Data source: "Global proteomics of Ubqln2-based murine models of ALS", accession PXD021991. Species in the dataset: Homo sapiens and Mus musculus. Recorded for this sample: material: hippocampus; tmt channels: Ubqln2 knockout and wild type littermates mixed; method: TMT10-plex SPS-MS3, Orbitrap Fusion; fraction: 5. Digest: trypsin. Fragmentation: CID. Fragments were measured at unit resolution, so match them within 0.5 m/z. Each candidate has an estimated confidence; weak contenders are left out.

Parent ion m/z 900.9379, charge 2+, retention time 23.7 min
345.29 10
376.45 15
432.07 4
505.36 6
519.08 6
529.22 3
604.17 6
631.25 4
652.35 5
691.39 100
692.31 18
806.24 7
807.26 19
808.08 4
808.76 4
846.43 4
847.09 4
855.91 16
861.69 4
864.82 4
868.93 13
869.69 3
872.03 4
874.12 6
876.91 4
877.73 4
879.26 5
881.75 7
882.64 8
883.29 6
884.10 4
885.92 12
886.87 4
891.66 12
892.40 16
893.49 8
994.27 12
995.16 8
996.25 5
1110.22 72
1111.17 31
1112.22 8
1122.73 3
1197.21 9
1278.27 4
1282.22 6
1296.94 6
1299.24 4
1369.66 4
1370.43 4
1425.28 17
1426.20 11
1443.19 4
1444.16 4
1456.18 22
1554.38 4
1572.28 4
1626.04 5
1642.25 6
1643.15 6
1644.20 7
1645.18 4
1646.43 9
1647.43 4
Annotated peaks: {"345.29": "b1", "432.07": "b2", "519.08": "b3", "604.17": "y3", "691.39": "y4", "692.31": "y4 M+1", "806.24": "y5", "807.26": "b5", "808.08": "b5 M+1", "891.66": "precursor-H2O 2+", "994.27": "y7", "1110.22": "b8", "1111.17": "b8 M+1", "1197.21": "b9", "1278.27": "b10-H2O", "1425.28": "b11", "1426.20": "b11 M+1"}
Best match: [TMT6plex]-DSSC[Carbamidomethyl]QTSN[Deamidated]SVEK[TMT6plex]
Estimated confidence: secure
Also possible: none found
Modified residues: a TMT 6/10/11-plex tag on the N-terminus, carbamidomethylation on C4, deamidation on N8 and a TMT 6/10/11-plex tag on K12 | Calculated monoisotopic mass: 1799.8613 Da | Precursor mass error: -0.0 ppm | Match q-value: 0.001 | Protein's organism: Mus musculus | Precursor neutral mass: 1799.861 Da | Order taken from the database: C4-Q5, T6-S7, V10-E11